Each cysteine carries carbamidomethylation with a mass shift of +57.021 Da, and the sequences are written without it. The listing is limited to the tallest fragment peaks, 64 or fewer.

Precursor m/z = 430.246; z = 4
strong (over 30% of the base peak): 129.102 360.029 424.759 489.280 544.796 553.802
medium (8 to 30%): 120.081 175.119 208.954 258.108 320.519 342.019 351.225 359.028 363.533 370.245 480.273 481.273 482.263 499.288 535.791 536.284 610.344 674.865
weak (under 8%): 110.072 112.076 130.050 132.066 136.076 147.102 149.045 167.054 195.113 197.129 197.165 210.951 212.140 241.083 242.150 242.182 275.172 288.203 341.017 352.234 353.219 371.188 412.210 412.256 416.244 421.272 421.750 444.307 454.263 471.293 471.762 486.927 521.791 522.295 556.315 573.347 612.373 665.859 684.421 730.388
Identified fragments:
175.119: y_1+ +R
288.203: y_2+ +L
444.307: y_3+ +R
573.347: y_4+ +E
351.225: y_5++ +K
424.759: y_6++ +F
489.280: y_7++ +E
553.802: y_8++ +E
610.344: y_9++ +I
674.865: y_10++ +E
370.245: b_3+ +KLQ
499.288: b_4+ +E
612.373: b_5+ +I
556.315: y_4-NH3+
684.421: y_5-NH3+
416.244: y_6-NH3++
480.273: y_7-H2O++
544.796: y_8-H2O++
665.859: y_10-H2O++
730.388: y_11-NH3++
352.234: b_3-H2O+
353.219: b_3-NH3+
481.273: b_4-H2O+
482.263: b_4-NH3+
471.293: a_4+
242.150: internal LQ
258.108: internal QE
120.081: imm F
Best match: KLQEIEEFKERLR, very high
Modified residues: none
Formula: C76H128N22O23
Calculated mass: 1716.9523 Da
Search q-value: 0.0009
Protein's organism: Homo sapiens
Neutral mass: 1716.955 Da
Stretches of unproven order: K1-Q3

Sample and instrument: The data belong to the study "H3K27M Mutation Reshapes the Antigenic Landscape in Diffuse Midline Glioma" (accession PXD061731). Biological source: Homo sapiens. Conditions of this sample: strain: BT245; material: cells; genotype: H3K27M knockout (mutant H3F3A allele disrupted); health: diffuse midline glioma, H3K27-altered; treatment: untreated; medium: tumour stem medium; extract: HLA class I immunoprecipitation (W6/32). Take into account that no protease digestion was applied to these peptides. Spectra from Orbitrap Exploris 480, fragmentation method HCD.